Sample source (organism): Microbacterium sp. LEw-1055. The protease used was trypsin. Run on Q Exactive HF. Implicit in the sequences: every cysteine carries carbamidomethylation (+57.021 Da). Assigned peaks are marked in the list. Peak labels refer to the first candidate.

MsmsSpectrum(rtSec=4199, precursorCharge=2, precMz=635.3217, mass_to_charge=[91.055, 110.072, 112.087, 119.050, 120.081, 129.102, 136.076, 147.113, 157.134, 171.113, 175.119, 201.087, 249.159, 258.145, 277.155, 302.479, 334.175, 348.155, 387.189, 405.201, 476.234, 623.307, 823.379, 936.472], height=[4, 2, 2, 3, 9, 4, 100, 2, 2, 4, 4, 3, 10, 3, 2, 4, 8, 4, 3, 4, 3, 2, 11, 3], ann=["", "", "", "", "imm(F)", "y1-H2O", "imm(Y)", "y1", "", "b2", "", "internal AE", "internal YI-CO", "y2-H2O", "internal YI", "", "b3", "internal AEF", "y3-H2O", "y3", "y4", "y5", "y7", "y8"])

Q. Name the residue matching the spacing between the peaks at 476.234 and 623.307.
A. Observed 147.073, residue mass 147.068, matched to phenylalanine (F).

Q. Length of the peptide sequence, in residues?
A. The peptide is 11 residues long.

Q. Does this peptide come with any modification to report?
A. No, there is none to report.

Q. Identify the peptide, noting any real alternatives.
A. LGYIAEFAEEK - very high, 99%

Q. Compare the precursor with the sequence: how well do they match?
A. The computed m/z is 635.3217; the error is therefore 0.0 ppm.

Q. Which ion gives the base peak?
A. The signal at m/z 136.076 corresponds to imm(Y), namely the immonium ion of tyrosine.

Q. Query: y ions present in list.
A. y1, y3, y4, y5, y7 and y8.

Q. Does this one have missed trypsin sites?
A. No missed cleavages.